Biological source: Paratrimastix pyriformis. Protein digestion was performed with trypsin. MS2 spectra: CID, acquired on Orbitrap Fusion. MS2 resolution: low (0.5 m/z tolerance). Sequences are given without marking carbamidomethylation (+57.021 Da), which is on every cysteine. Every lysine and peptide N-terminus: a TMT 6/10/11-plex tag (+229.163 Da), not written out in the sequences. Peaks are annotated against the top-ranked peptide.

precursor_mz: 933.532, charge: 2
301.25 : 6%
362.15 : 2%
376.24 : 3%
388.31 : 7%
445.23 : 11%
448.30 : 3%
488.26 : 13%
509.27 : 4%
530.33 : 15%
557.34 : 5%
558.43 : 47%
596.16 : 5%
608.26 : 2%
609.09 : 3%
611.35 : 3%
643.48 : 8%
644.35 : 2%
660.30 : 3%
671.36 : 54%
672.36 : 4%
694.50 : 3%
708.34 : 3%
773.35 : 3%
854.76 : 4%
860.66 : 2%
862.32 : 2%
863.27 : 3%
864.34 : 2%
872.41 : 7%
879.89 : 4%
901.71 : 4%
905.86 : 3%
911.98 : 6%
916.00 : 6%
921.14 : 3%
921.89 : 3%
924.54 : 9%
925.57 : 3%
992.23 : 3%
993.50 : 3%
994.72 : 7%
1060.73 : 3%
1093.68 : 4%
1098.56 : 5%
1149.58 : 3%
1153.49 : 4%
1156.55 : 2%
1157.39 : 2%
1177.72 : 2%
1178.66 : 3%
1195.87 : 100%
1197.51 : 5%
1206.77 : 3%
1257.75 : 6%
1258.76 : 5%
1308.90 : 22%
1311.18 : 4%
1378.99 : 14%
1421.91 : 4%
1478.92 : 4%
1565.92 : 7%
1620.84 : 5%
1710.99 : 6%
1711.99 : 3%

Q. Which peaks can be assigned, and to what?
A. 488.26 (y4) | 660.30 (y6) | 773.35 (y7) | 872.41 (y8) | 1098.56 (y10) | 1195.87 (y11) | 1308.90 (y12) | 1421.91 (y13) | 1478.92 (y14) | 1565.92 (y15) | 301.25 (b1) | 388.31 (b2) | 445.23 (b3) | 558.43 (b4) | 671.36 (b5) | 994.72 (b8) | 1093.68 (b9) | 1206.77 (b10) | 1378.99 (b12) | 1620.84 (b14) | 1177.72 (y11-H2O) | 530.33 (a4) | 924.54 (prec-H2O²⁺) | 672.36 (b5+i)

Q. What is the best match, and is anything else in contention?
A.
1. ASGILPPEVLGDLEAR (very strong, 99%)

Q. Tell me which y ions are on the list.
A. y4, y6, y7, y8, y10, y11, y12, y13, y14 and y15.

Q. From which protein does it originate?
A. Spt4/RpoE2 zinc finger domain-containing protein (PAPYR_6167, A0ABQ8UG09), residues 89 to 104.

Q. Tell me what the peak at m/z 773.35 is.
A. The ion observed at m/z 773.35 is y7. It represents the last 7 residues (LGDLEAR), charge 1+.